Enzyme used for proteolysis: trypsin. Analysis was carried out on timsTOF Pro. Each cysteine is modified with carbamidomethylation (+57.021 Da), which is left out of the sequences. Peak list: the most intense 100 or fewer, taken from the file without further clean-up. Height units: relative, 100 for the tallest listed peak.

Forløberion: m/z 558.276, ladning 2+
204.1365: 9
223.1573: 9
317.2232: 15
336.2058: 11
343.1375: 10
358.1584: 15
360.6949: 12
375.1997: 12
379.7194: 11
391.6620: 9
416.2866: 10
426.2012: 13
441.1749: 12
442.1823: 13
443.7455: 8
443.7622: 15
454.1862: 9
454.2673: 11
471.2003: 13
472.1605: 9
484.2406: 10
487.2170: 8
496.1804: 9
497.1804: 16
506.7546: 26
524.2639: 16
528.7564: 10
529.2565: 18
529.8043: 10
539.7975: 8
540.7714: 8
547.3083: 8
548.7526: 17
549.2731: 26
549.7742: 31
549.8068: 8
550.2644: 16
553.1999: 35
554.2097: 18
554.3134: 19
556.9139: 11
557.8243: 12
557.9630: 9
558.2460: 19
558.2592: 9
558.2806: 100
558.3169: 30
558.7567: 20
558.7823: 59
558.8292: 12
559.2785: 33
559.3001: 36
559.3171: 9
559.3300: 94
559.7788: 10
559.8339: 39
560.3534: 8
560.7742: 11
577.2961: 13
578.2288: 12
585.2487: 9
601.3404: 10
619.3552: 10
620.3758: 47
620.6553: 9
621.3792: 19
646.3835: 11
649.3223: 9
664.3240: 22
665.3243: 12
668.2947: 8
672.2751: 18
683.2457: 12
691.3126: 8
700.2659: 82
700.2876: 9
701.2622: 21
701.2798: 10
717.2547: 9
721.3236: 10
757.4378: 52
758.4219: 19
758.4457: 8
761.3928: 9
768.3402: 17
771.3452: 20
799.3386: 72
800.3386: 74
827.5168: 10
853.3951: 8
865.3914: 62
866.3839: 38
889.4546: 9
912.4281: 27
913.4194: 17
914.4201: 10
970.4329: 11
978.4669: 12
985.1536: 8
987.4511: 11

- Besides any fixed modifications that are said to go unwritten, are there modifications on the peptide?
  No reportable modification.

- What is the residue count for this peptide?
  10 residues in total.

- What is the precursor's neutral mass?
  It is 1114.537 Da, since (m/z − 1.00728) × 2 gives that value.

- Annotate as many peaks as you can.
  y2 = 204.1365, y3 = 317.2232, y4 = 416.2866, y6 = 620.3758, y7 = 757.4378, y8^2 = 443.7455, b4 = 496.1804, b5 = 553.1999, b6 = 700.2659, b7 = 799.3386, b8 = 912.4281, b6-NH3 = 683.2457, b7-NH3^2 = 391.6620, a6 = 672.2751, a7 = 771.3452, precursor-H2O^2 = 549.2731, precursor-NH3^2 = 549.7742, precursor^2 = 558.2806, int EHGF = 471.2003, precursor^2 isotope = 558.7823, precursor^2 2nd isotope = 559.2785, y6 isotope = 621.3792, y7 isotope = 758.4457, b7 isotope = 800.3386

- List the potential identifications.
  * DNEHGFVLGK: very high

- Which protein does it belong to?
  Unconventional myosin-VI (XAT740_LOCUS16929, A0A814M620, Adineta ricciae), residues 14 to 23 (shared; other genes: 7).

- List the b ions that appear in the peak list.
  b4, b5, b6, b7 and b8.